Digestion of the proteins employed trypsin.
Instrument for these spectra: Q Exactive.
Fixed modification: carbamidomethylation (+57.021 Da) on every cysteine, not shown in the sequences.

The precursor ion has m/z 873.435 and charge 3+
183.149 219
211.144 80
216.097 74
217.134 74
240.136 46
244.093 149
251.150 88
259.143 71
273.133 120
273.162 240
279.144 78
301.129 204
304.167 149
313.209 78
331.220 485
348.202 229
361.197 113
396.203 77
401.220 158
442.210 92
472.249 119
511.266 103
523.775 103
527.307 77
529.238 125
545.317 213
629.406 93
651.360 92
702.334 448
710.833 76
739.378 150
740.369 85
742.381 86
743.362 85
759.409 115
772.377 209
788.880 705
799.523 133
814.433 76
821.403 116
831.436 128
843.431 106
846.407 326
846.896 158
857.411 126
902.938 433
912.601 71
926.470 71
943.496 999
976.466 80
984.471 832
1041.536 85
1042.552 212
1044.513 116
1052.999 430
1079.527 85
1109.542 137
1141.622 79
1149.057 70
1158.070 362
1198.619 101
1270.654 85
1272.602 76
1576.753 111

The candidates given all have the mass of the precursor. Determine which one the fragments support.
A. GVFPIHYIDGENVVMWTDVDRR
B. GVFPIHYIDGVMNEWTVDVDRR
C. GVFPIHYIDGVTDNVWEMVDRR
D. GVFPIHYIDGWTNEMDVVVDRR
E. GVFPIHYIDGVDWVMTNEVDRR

Choice B, GVFPIHYIDGVMNEWTVDVDRR.

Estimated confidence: 99%
Explained peaks: y2 = 331.220, y4 = 545.317, y4 2+ = 273.162, y6 = 759.409, y8 2+ = 523.775, y11 2+ = 710.833, y13 = 1576.753, y13 2+ = 788.880, y14 2+ = 846.407, y15 2+ = 902.938, y16 2+ = 984.471, y17 2+ = 1052.999, y18 2+ = 1109.542, y19 2+ = 1158.070, y19 3+ = 772.377, y20 3+ = 821.403, b3 = 304.167, b4 = 401.220, b6 = 651.360, b7 = 814.433, b9 = 1042.552, b11 = 1198.619, y2-H2O = 313.209, y4-H2O = 527.307, y6-NH3 = 742.381, y7-NH3 = 843.431, y10-NH3 = 1272.602, y11-NH3 2+ = 702.334, y19-H2O 2+ = 1149.057, PI-CO internal = 183.149, PI internal = 211.144, NE-CO internal = 216.097, NE internal = 244.093, IH internal = 251.150, HY-CO internal = 273.133, HY internal = 301.129, PIH internal = 348.202, PIHY internal = 511.266, HYID internal = 529.238, PIHYID internal = 739.378